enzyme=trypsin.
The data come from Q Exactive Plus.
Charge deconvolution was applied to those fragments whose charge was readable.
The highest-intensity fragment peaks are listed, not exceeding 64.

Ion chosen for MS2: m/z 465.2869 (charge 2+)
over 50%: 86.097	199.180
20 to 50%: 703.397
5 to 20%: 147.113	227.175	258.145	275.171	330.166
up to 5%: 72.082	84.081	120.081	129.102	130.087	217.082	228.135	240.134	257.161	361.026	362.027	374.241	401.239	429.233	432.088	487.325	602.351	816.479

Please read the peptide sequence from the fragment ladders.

The precursor ion at m/z 465.2869 carries charge 2+, so its neutral mass is 928.559 Da.

The y ladder begins at 19.018 (water plus a proton) and is read from the C-terminus:
y1 147.113: +128.095 = K
y2 275.171: +128.058 = Q
y3 374.241: +99.070 = V
y4 487.325: +113.084 = L/I
y5 602.351: +115.026 = D
y6 703.397: +101.046 = T
y7 816.479: +113.082 = L/I
How far from the last y ion to MH+? 113.09 = L/I

Calculated mass 928.559 Da; matched peptide LITDLVQK. Caveat: nothing in these steps tells L from I.

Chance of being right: 99%
Labelled peaks: 72.082 -> imm V, 84.081 -> imm K-NH3, 86.097 -> imm L/I, 129.102 -> y1-H2O, 130.087 -> y1-NH3, 147.113 -> y1, 199.180 -> a2, 217.082 -> internal TD, 227.175 -> b2, 228.135 -> internal VQ, 257.161 -> y2-H2O, 258.145 -> y2-NH3, 275.171 -> y2, 330.166 -> internal ITD, 374.241 -> y3, 429.233 -> internal TDLV, 487.325 -> y4, 602.351 -> y5, 703.397 -> y6, 816.479 -> y7